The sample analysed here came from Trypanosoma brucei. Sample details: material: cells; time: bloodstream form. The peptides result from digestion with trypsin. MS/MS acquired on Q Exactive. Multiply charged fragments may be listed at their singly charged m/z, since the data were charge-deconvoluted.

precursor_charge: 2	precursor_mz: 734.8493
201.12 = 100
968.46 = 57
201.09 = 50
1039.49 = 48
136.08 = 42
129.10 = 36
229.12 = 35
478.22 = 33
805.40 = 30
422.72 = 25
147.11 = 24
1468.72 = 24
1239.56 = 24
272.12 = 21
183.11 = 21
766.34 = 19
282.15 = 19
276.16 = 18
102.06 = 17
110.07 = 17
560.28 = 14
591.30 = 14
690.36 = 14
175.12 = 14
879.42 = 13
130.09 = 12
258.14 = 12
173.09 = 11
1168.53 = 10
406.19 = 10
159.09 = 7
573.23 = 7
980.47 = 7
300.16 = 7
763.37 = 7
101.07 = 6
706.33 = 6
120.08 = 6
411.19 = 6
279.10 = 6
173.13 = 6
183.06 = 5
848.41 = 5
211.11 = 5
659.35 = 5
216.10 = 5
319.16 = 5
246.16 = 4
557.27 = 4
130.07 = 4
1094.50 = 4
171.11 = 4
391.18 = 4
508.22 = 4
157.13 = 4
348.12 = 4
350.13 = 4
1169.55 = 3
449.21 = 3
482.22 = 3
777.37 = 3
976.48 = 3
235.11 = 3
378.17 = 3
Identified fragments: 147.11 [y1 +K], 276.16 [y2 +E], 391.18 [y3 +D], 478.22 [y4 +S], 591.30 [y5 +L], 690.36 [y6 +V], 805.40 [y7 +D], 968.46 [y8 +Y], 1039.49 [y9 +A], 1168.53 [y10 +E], 1239.56 [y11 +A], 229.12 [b2 +EV], 300.16 [b3 +A], 129.10 [y1-18], 130.09 [y1-17], 258.14 [y2-18], 211.11 [b2-18], 282.15 [b3-18], 411.19 [b4-18], 482.22 [b5-18], 102.06 [a1], 201.12 [a2], 171.11 [internal VA], 173.09 [internal AE-28], 201.09 [internal AE], 235.11 [internal AY], 272.12 [internal AEA], 279.10 [internal YD], 350.13 [internal AYD], 378.17 [internal YDV], 136.08 [imm. Y]
Match: EVAEAYDVLSDEK with an M+1 precursor
Match confidence: very high
Other contenders: none found
Modified residues: none
Molecular formula: C63H98N14O26
Calculated mass: 1466.6777 Da
Explained intensity: 71%
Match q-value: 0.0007
Protein: Chaperone protein DNAJ, putative (Tb10.6k15.2000, Q38AB7)
Measured neutral mass: 1467.684 Da (M+1 peak)